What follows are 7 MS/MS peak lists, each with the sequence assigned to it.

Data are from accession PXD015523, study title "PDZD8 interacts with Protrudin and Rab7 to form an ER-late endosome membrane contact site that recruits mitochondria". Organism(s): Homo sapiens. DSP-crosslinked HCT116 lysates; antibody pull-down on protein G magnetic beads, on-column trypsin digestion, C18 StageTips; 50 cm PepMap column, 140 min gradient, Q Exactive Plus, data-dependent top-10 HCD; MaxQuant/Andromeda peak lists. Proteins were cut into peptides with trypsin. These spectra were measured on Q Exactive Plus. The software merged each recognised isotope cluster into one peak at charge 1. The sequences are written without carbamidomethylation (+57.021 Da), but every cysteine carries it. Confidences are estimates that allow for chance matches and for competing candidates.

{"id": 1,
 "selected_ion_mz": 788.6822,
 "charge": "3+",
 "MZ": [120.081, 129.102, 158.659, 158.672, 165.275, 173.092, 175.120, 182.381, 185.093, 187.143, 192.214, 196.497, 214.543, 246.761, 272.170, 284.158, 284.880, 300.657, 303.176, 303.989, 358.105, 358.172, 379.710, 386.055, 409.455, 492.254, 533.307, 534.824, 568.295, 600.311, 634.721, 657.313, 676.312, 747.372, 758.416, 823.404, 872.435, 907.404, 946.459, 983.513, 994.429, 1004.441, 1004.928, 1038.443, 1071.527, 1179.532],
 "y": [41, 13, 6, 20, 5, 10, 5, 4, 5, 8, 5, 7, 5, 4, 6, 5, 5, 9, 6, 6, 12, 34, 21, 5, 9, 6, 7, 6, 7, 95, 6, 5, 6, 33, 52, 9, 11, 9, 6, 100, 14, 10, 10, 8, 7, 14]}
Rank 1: TAGQPEGGPGADFGQSCFPAEAGR - 0.90
Chemical formula: C99H146N30O36S
Calculated mass: 2363.0237 Da
Protein: Ubiquitin carboxyl-terminal hydrolase 10 (USP10, Q14694)
Assigned peaks: 600.311 (y6); 120.081 (imm. F); 358.172 (b4); 747.372 (y7); 1179.532 (y11); 994.429 (y9); 173.092 (b2); 907.404 (y8); 300.657 (y6^2); 1038.443 (b12); 303.176 (y3); 175.120 (y1)

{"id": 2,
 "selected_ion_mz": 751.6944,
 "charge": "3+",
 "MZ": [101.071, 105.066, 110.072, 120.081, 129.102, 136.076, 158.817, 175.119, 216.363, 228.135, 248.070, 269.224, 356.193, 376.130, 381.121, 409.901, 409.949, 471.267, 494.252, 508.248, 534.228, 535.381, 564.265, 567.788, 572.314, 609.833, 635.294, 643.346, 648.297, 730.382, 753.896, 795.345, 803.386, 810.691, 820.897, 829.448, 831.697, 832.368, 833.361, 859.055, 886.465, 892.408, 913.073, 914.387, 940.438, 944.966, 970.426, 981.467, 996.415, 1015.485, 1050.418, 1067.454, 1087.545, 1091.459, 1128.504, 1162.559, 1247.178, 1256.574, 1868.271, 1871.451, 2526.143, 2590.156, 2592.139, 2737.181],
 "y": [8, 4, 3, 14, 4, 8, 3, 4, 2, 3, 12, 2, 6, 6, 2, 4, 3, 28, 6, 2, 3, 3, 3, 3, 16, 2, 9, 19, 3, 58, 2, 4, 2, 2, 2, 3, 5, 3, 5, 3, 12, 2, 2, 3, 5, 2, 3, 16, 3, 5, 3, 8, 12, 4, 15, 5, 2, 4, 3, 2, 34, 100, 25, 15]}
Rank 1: LNQPYCGYAVGGSGVSATPAQR - 0.99
Chemical formula: C96H149N29O32S
Calculated mass: 2252.0644 Da
Protein: NLR family member X1 (NLRX1, Q86UT6)
Assigned peaks: 730.382 (y7); 471.267 (y4); 643.346 (y6); 572.314 (y5); 886.465 (y9); 1087.545 (y12); 101.071 (imm. Q); 1067.454 (b9); 136.076 (imm. Y); 356.193 (b3); 833.361 (b7); 940.438 (y19-18^2); 175.119 (y1); 996.415 (b8); 829.448 (y8); 1050.418 (b9-17); 228.135 (b2); 892.408 (y18-17^2); 381.121 (int YCG)

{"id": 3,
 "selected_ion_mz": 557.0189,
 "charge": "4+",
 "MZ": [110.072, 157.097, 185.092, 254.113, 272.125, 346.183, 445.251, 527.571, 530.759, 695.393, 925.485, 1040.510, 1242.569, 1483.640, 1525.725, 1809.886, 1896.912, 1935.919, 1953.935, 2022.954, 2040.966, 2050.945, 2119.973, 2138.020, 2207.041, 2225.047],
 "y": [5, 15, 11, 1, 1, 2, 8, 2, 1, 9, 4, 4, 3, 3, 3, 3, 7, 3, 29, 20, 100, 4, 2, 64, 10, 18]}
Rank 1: SPSGSQRPSVSDDTEHLVNGR - 0.99
Chemical formula: C89H145N31O36
Calculated mass: 2224.0469 Da
Assigned peaks: 2040.966 (y19); 2138.020 (y20); 1953.935 (y18); 2022.954 (y19-18); 2225.047 (precursor); 157.097 (a2); 185.092 (b2); 695.393 (y6); 445.251 (y4); 1896.912 (y17); 110.072 (imm. H); 2050.945 (b20); 1040.510 (y9); 925.485 (y8); 1935.919 (y18-18); 1242.569 (y11); 1525.725 (y14); 1809.886 (y16); 346.183 (y3); 272.125 (b3); 254.113 (b3-18)

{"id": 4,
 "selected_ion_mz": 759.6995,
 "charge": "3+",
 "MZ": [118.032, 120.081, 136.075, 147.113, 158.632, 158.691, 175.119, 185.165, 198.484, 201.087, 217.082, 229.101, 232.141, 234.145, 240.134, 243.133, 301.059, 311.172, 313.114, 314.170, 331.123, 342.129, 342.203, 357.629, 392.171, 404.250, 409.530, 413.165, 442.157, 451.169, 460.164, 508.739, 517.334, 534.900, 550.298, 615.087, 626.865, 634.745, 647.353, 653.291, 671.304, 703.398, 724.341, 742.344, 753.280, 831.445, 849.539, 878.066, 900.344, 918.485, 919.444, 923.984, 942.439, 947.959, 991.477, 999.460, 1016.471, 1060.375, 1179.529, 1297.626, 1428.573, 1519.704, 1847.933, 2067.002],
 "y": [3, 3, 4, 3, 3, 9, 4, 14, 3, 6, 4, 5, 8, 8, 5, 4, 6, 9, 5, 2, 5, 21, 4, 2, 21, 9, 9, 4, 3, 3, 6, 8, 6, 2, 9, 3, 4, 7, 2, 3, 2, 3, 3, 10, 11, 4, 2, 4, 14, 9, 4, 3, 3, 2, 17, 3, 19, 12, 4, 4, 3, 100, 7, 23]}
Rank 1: EALGQAGVSETDNSSQDALGLSK - 0.90
Chemical formula: C92H153N27O40
Calculated mass: 2276.0768 Da
Protein: Liprin-alpha-1 (PPFIA1, Q13136)
Assigned peaks: 918.485 (y9); 404.250 (y4); 234.145 (y2); 201.087 (b2); 517.334 (y5); 147.113 (y1); 703.398 (y7); 314.170 (b3)

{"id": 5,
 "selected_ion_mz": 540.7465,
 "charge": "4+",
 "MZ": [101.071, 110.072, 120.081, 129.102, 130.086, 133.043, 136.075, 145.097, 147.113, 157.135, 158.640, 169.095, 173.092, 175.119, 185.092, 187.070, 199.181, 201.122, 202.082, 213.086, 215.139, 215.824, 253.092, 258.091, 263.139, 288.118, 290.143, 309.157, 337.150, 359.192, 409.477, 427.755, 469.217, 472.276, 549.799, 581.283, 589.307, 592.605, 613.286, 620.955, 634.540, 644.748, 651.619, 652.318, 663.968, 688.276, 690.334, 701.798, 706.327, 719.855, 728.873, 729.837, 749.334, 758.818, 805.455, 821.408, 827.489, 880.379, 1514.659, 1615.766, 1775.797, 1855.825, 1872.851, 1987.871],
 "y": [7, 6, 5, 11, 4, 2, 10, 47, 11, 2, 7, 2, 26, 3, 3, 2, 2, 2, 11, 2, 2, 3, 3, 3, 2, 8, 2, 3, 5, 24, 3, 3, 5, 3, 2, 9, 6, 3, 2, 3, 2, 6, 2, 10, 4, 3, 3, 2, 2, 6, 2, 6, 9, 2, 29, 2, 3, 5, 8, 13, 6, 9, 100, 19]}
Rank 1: TADPCCYGHTQFHLLPDK - 0.90
Chemical formula: C94H138N26O29S2
Calculated mass: 2158.9564 Da
Protein: Large ribosomal subunit protein mL65 (MRPS30, Q9NP92)
Assigned peaks: 1872.851 (y15); 145.097 (a2); 173.092 (b2); 359.192 (y3); 1987.871 (y16); 1615.766 (y13); 147.113 (y1); 129.102 (y1-18); 136.075 (imm. Y); 1855.825 (y15-17); 288.118 (b3); 101.071 (imm. Q); 110.072 (imm. H); 1775.797 (y14); 719.855 (y12-17^2); 120.081 (imm. F); 130.086 (y1-17); 472.276 (y4); 185.092 (int DP-28); 592.605 (y14^3); 258.091 (int PC); 187.070 (int AD); 549.799 (y9^2); 133.043 (imm. C(cam)); 213.086 (int DP)

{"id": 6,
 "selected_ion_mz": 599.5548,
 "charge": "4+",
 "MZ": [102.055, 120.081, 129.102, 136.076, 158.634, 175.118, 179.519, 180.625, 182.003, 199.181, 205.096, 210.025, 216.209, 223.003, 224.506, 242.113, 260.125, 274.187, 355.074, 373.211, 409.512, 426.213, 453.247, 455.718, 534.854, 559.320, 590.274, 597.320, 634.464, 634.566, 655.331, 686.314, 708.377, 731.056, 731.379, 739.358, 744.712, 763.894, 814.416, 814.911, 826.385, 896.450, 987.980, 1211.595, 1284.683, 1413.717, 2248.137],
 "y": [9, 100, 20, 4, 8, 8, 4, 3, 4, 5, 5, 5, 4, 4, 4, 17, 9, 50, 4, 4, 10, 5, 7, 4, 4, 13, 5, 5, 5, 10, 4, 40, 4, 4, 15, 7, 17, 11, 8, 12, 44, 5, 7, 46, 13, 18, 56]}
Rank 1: FGTGNKYTLETRPNQEGIDVR - 0.90
Chemical formula: C103H163N31O35
Calculated mass: 2394.1928 Da
Protein: Insulin-degrading enzyme (IDE, P14735)
Assigned peaks: 120.081 (imm. F); 2248.137 (y20); 274.187 (y2); 1413.717 (y12); 559.320 (y5); 1284.683 (y11); 814.911 (y14^2 13C); 763.894 (y13^2); 102.055 (imm. E); 814.416 (y14^2); 175.118 (y1); 426.213 (b8-18^2); 205.096 (b2); 731.056 (y19^3); 136.076 (imm. Y)

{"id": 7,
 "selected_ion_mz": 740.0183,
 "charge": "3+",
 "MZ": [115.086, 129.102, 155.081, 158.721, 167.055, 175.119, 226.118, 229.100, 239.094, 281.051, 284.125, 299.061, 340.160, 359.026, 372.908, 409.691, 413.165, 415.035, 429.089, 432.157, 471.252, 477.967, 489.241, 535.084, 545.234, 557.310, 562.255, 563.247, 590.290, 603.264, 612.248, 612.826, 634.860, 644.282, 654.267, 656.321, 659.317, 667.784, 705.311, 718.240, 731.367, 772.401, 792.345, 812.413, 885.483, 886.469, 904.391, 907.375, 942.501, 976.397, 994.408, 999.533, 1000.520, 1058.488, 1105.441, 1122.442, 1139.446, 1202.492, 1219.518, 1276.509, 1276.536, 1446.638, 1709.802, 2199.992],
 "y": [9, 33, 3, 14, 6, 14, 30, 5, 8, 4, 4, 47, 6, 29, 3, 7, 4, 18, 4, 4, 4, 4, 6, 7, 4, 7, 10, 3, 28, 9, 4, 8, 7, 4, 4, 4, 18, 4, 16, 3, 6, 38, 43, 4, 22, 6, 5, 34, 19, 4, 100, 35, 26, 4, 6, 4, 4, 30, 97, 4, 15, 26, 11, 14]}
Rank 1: VKGADGMILGGPQSDSDTDAQR - 0.99
Chemical formula: C89H148N28O36S
Calculated mass: 2217.0332 Da
Protein: ATPase family gene 2 protein homolog A (AFG2A, Q8NB90)
Assigned peaks: 994.408 (y9); 1219.518 (y11); 792.345 (y7); 772.401 (b8); 999.533 (b11); 907.375 (y8); 1202.492 (y11-17); 226.118 (int PQ); 590.290 (y5); 1446.638 (y14); 885.483 (b9); 942.501 (b10); 659.317 (b7); 705.311 (y6); 1276.536 (y12); 175.119 (y1); 612.826 (b13^2); 1105.441 (y10-17); 340.160 (int GGPQ); 489.241 (y4); 976.397 (y9-18); 471.252 (b5); 155.081 (int GP)